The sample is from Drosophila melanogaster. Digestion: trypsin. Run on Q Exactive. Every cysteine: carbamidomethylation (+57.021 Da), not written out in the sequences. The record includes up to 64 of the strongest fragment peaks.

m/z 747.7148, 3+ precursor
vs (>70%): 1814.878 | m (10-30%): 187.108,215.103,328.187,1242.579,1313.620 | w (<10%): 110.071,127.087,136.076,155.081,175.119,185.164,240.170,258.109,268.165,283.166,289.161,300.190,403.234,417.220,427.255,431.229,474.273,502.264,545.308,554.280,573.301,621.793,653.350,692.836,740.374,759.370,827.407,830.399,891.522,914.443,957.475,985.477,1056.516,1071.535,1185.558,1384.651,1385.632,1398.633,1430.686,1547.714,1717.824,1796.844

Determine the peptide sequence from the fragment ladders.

The precursor, m/z 747.7148 with charge state 3+, has neutral mass 2240.123 Da.

y series, read from the C-terminus, beginning at water plus a proton (19.018):
y1 175.119: +156.101 = R
y2 289.161: +114.042 = N
y? 417.220: +128.059 = a mass that would fit Q, or A + G
y? 554.280: +137.060 = H
y? 653.350: +99.070 = V
y? 740.374: +87.024 = S
y? 827.407: +87.033 = S
y? 914.443: +87.036 = S
y? 985.477: +71.034 = A
y? 1056.516: +71.039 = A
y? 1185.558: +129.042 = E
y? 1242.579: +57.021 = G
y? 1313.620: +71.041 = A
y? 1384.651: +71.031 = A
y? 1547.714: +163.063 = Y
y? 1717.824: +170.110 = a mass that would fit A + V, or G + L/I
y? 1814.878: +97.054 = P
Remainder from the last y ion to MH+: 426.25 = an open gap

b-ion ladder, read starting at the N-terminus, from a single proton (1.007):
b2 215.103: +214.096 = a mass that would fit D + V
b3 328.187: +113.084 = L/I
b4 427.255: +99.068 = V

Putting the steps together: {214.096}LVP{170.110}YAAGEAASSSVH{128.059}NR. This is not a full sequence. L stands for leucine or isoleucine, which have the same mass.

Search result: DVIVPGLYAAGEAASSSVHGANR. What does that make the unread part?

214.096 Da is DV, whose residues add up to 214.095.
170.110 Da is GL, whose residues add up to 170.106.
128.059 Da is GA, whose residues add up to 128.059.
Whole peptide: calculated 2240.119 Da, measured 2240.123.

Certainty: 98%
Annotation:
1814.878	y19
328.187	b3
215.103	b2
1242.579	y13
1313.620	y14
187.108	a2
914.443	y9
268.165	int PGL
1547.714	y16
985.477	y10
1056.516	y11
155.081	int PG
554.280	y5
417.220	y4
1384.651	y15
431.229	int PGLY
502.264	int PGLYA
957.475	y20(2+)
1185.558	y12
827.407	y8
573.301	int PGLYAA
427.255	b4
740.374	y7
136.076	Imm-Y
692.836	y15(2+)
175.119	y1
1717.824	y18
300.190	a3
110.071	Imm-H
621.793	y13(2+)
653.350	y6
127.087	int PG-28
258.109	int AGE
289.161	y2